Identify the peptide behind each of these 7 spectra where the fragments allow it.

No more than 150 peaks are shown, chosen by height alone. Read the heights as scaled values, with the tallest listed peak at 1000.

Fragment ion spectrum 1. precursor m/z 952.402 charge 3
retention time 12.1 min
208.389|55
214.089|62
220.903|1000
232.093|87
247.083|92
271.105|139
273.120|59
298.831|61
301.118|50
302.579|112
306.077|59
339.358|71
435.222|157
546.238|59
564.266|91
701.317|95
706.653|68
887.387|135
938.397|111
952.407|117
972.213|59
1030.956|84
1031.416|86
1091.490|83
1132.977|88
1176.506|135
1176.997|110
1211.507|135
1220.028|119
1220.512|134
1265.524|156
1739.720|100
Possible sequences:
* SGSGQSSGFGQHGSGSGQSSGFGQ(deam)HESGSGK (0.85)
Peak labels:
m/z 232.093: b3
m/z 271.105: b4-H2O
m/z 273.120: int. SGQ
m/z 435.222: y5
m/z 546.238: y11++
m/z 564.266: y6
m/z 701.317: y7
m/z 887.387: y9
m/z 938.397: y20++
m/z 952.407: prec+++
m/z 1030.956: y22++
m/z 1091.490: y11
m/z 1132.977: y24++
m/z 1176.506: y25++
m/z 1176.997: y25++ isotope
m/z 1211.507: y26-NH3++
m/z 1220.028: y26++
m/z 1265.524: y13

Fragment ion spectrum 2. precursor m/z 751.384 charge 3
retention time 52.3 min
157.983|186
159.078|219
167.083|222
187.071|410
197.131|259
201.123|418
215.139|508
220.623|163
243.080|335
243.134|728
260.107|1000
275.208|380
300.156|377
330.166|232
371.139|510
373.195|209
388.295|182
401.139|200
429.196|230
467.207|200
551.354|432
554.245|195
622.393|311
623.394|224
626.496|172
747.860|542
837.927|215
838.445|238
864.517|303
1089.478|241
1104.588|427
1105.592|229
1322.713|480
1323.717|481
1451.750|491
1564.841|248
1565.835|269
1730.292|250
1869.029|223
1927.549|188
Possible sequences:
* ADLEMQIESLT(fo)EELAYLKK (0.50)
* ADLEMQIES(fo)LTEELAYLKK (0.40)
Localization is not certain.
Peak labels, assuming the first:
m/z 159.078: a2
m/z 187.071: b2
m/z 275.208: y2
m/z 300.156: b3
m/z 330.166: int. IES
m/z 388.295: y3
m/z 429.196: b4
m/z 551.354: y4
m/z 622.393: y5
m/z 623.394: y5 isotope
m/z 838.445: y14-NH3++
m/z 864.517: y7
m/z 1104.588: y9-H2O
m/z 1105.592: y9-H2O isotope
m/z 1322.713: y11
m/z 1323.717: y11 isotope
m/z 1451.750: y12
m/z 1564.841: y13
m/z 1565.835: y13 isotope

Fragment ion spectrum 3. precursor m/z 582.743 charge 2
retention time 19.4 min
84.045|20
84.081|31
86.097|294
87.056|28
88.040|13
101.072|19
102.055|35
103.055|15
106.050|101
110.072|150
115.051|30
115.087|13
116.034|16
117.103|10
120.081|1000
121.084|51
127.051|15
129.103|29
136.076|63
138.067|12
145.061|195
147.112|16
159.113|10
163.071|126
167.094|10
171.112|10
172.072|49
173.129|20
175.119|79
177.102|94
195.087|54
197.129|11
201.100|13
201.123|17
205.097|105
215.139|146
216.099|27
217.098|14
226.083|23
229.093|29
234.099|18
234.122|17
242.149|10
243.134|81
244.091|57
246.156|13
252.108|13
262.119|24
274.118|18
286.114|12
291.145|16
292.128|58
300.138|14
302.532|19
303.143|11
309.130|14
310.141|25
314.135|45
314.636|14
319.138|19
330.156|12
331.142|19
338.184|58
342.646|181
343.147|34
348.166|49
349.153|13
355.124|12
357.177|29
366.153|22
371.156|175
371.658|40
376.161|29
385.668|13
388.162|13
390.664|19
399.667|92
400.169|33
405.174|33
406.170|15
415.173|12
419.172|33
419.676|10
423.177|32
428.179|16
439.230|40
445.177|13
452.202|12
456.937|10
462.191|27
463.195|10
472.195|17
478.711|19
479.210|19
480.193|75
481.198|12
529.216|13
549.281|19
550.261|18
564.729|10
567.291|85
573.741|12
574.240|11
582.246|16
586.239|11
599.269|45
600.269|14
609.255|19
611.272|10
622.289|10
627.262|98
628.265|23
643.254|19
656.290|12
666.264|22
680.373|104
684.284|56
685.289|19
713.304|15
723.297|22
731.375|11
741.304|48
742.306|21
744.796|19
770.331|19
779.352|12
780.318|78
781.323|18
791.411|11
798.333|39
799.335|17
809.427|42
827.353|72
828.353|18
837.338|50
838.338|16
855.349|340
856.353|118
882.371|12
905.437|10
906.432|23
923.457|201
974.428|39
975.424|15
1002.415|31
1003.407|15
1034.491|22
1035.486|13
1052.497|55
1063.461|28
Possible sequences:
* HGGGGGGFGGGGFGS (0.99)
Peak labels:
m/z 87.056: int. GG-CO
m/z 88.040: y1-H2O
m/z 106.050: y1
m/z 110.072: immonium H
m/z 115.051: int. GG
m/z 120.081: immonium F
m/z 121.084: immonium F isotope
m/z 145.061: y2-H2O
m/z 163.071: y2
m/z 167.094: a2
m/z 172.072: int. GGG
m/z 177.102: int. GF-CO
m/z 195.087: b2
m/z 205.097: int. GF
m/z 229.093: int. GGGG
m/z 234.099: b3-H2O
m/z 252.108: b3
m/z 262.119: int. GGF
m/z 292.128: y3-H2O
m/z 309.130: b4
m/z 310.141: y3
m/z 314.135: b8++
m/z 314.636: b8++ isotope
m/z 319.138: int. GGGF
m/z 342.646: b9++
m/z 343.147: b9++ isotope
m/z 349.153: y4-H2O
m/z 366.153: b5
m/z 371.156: b10++
m/z 371.658: b10++ isotope
m/z 390.664: b11-H2O++
m/z 399.667: b11++
m/z 400.169: b11++ isotope
m/z 406.170: y5-H2O
m/z 419.172: b12-H2O++
m/z 419.676: b12-H2O++ isotope
m/z 423.177: b6
m/z 428.179: b12++
m/z 452.202: a7
m/z 480.193: b7
m/z 481.198: b7 isotope
m/z 573.741: prec-H2O++
m/z 574.240: prec-H2O++ isotope
m/z 599.269: a8
m/z 600.269: a8 isotope
m/z 609.255: b8-H2O
m/z 627.262: b8
m/z 628.265: b8 isotope
m/z 656.290: a9
m/z 684.284: b9
m/z 685.289: b9 isotope
m/z 723.297: b10-H2O
m/z 741.304: b10
m/z 742.306: b10 isotope
m/z 770.331: a11
m/z 780.318: b11-H2O
m/z 781.323: b11-H2O isotope
m/z 798.333: b11
m/z 799.335: b11 isotope
m/z 827.353: a12
m/z 828.353: a12 isotope
m/z 837.338: b12-H2O
m/z 838.338: b12-H2O isotope
m/z 855.349: b12
m/z 856.353: b12 isotope
m/z 974.428: a13
m/z 975.424: a13 isotope
m/z 1002.415: b13

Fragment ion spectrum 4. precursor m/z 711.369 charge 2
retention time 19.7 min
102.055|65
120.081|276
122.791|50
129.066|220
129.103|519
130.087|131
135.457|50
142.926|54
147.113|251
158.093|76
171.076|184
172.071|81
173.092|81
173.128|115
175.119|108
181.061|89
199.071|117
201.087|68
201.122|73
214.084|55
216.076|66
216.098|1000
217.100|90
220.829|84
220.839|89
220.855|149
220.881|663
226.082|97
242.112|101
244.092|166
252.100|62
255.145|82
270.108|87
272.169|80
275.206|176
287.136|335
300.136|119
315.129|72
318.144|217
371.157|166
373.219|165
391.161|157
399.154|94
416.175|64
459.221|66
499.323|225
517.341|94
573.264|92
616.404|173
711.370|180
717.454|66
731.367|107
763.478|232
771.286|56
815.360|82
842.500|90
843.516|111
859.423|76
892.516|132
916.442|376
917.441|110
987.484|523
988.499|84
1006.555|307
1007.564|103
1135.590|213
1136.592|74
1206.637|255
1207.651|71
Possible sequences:
* TNAENEFVT(fo)IKK (0.85)
Peak labels:
m/z 102.055: immonium E
m/z 120.081: immonium F
m/z 129.103: y1-H2O
m/z 130.087: y1-NH3
m/z 147.113: y1
m/z 173.092: int. AE-CO
m/z 199.071: b2-NH3
m/z 201.087: int. AE
m/z 216.098: b2
m/z 217.100: b2 isotope
m/z 226.082: int. EN-H2O
m/z 244.092: int. EN
m/z 270.108: b3-NH3
m/z 275.206: y2
m/z 287.136: b3
m/z 315.129: int. NAE
m/z 391.161: int. NEF
m/z 399.154: b4-NH3
m/z 416.175: b4
m/z 499.323: y4-H2O
m/z 517.341: y4
m/z 616.404: y5
m/z 711.370: prec++
m/z 763.478: y6
m/z 892.516: y7
m/z 1006.555: y8
m/z 1007.564: y8 isotope
m/z 1135.590: y9
m/z 1136.592: y9 isotope
m/z 1206.637: y10
m/z 1207.651: y10 isotope

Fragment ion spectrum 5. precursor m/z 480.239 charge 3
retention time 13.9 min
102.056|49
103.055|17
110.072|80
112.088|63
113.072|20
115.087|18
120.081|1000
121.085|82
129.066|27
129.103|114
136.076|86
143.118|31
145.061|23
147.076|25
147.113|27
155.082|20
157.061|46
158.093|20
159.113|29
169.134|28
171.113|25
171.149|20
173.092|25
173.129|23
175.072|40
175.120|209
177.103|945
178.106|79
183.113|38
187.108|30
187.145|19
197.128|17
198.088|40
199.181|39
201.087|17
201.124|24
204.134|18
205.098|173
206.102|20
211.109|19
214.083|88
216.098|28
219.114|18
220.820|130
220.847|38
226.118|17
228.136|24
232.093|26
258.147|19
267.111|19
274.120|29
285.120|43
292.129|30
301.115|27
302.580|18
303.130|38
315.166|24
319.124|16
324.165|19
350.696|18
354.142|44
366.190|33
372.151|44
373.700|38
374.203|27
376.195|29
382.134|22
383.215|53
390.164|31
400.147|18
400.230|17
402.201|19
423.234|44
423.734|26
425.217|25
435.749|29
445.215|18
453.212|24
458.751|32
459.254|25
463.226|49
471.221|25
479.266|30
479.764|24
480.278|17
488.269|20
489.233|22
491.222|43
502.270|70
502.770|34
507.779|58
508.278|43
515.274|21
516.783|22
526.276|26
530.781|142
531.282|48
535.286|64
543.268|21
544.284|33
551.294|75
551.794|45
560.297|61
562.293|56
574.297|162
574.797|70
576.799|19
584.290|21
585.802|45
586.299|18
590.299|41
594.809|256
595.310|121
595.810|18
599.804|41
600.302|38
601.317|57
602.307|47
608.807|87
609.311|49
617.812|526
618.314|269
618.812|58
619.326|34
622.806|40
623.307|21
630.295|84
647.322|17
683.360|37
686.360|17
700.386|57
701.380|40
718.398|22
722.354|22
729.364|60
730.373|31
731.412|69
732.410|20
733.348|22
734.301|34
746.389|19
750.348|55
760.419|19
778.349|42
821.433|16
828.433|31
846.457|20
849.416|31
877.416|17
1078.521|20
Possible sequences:
* GFSSGSAVVSGGS(fo)RR (0.70)
* GFSSGSAVVS(fo)GGSRR (0.10)
Localization is not certain.
Peak labels, assuming the first:
m/z 112.088: immonium R-NH3
m/z 120.081: immonium F
m/z 121.085: immonium F isotope
m/z 143.118: int. AV-CO
m/z 145.061: int. SG
m/z 147.076: int. SS-CO
m/z 157.061: int. SS-H2O
m/z 158.093: y1-NH3
m/z 159.113: int. VS-CO
m/z 171.113: int. AV
m/z 175.072: int. SS
m/z 175.120: y1
m/z 177.103: a2
m/z 178.106: a2 isotope
m/z 187.108: int. VS
m/z 198.088: int. GSA-H2O
m/z 205.098: b2
m/z 206.102: b2 isotope
m/z 214.083: int. SSG-H2O
m/z 216.098: int. GSA
m/z 232.093: int. SSG
m/z 258.147: int. SAV
m/z 274.120: b3-H2O
m/z 292.129: b3
m/z 303.130: int. SGSA
m/z 315.166: int. GSAV
m/z 319.124: int. SSGS
m/z 324.165: y6++
m/z 373.700: y7++
m/z 374.203: y7++ isotope
m/z 423.234: y8++
m/z 423.734: y8++ isotope
m/z 458.751: y9++
m/z 459.254: y9++ isotope
m/z 502.270: y10++
m/z 502.770: y10++ isotope
m/z 530.781: y11++
m/z 531.282: y11++ isotope
m/z 543.268: y5-NH3
m/z 560.297: y5
m/z 574.297: y12++
m/z 574.797: y12++ isotope
m/z 608.807: y13-H2O++
m/z 609.311: y13-H2O++ isotope
m/z 617.812: y13++
m/z 618.314: y13++ isotope
m/z 618.812: y13++ 2nd isotope
m/z 630.295: y6-NH3
m/z 647.322: y6
m/z 729.364: y7-NH3
m/z 730.373: y7-NH3 isotope
m/z 746.389: y7
m/z 828.433: y8-NH3

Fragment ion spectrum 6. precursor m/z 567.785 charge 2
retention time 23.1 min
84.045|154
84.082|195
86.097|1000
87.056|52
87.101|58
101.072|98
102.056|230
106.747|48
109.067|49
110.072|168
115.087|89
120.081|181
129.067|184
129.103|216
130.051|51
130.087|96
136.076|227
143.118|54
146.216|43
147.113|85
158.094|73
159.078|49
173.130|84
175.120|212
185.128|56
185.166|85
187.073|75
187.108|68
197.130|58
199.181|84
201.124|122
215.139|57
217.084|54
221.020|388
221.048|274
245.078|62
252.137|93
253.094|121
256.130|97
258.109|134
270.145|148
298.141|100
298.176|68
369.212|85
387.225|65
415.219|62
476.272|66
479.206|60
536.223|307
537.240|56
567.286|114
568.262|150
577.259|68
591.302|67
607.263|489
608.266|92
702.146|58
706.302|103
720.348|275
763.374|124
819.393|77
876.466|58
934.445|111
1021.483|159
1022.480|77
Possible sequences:
* ISS(fo)VLAGGSC(cam)R (0.85)
Peak labels:
m/z 86.097: immonium L/I
m/z 87.101: immonium L/I isotope
m/z 158.094: y1-NH3
m/z 173.130: a2
m/z 175.120: y1
m/z 201.124: b2
m/z 298.141: b3-H2O
m/z 387.225: a4
m/z 415.219: b4
m/z 479.206: y4
m/z 536.223: y5
m/z 607.263: y6
m/z 608.266: y6 isotope
m/z 720.348: y7
m/z 934.445: y9
m/z 1021.483: y10
m/z 1022.480: y10 isotope

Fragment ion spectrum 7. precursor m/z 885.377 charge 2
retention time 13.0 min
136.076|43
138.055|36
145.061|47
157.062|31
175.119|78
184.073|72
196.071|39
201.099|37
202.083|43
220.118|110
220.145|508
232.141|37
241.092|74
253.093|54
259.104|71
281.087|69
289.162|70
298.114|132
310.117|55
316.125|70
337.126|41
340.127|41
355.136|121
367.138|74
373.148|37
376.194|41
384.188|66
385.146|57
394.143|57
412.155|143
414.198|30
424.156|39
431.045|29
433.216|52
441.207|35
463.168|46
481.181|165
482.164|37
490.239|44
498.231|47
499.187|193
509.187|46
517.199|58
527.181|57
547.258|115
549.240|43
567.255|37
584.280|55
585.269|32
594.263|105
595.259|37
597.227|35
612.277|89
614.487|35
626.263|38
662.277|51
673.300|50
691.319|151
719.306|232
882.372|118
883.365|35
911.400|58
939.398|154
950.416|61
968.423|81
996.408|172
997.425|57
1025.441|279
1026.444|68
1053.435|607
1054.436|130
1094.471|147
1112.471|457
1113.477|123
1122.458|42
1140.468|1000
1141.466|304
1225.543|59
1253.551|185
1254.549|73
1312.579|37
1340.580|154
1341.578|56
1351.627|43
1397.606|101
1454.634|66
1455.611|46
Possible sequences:
* GGSGGGGSISGGGYGS(fo)GGGSGGR (0.90)
Peak labels:
m/z 136.076: immonium Y
m/z 145.061: int. GS
m/z 175.119: y1
m/z 184.073: b3-H2O
m/z 202.083: b3
m/z 232.141: y2
m/z 241.092: b4-H2O
m/z 259.104: b4
m/z 289.162: y3
m/z 298.114: b5-H2O
m/z 316.125: b5
m/z 355.136: b6-H2O
m/z 373.148: b6
m/z 376.194: y4
m/z 412.155: b7-H2O
m/z 433.216: y5
m/z 490.239: y6
m/z 499.187: b8-H2O
m/z 517.199: b8
m/z 547.258: y7
m/z 612.277: b9-H2O
m/z 719.306: y9
m/z 882.372: y10
m/z 939.398: y11
m/z 996.408: y12
m/z 1053.435: y13
m/z 1054.436: y13 isotope
m/z 1122.458: y14-H2O
m/z 1140.468: y14
m/z 1141.466: y14 isotope
m/z 1253.551: y15
m/z 1254.549: y15 isotope
m/z 1340.580: y16
m/z 1341.578: y16 isotope
m/z 1397.606: y17
m/z 1454.634: y18

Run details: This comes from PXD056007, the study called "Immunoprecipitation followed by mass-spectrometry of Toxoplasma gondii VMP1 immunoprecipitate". The origin of the sample is Toxoplasma gondii RH. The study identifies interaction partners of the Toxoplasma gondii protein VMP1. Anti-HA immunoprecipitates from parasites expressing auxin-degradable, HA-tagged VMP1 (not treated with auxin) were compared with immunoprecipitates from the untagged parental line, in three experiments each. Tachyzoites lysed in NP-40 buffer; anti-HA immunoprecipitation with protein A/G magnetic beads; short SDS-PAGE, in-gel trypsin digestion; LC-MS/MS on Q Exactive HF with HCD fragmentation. Conditions of this sample: strain: RH TIR1; material: tachyzoites grown in human foreskin fibroblasts; genotype: parental (RHTIR1); treatment: no auxin (IAA); time: 48 h post-infection; extract: anti-HA immunoprecipitate. Protein digestion was performed with trypsin. Instrument and fragmentation method: Q Exactive HF, HCD.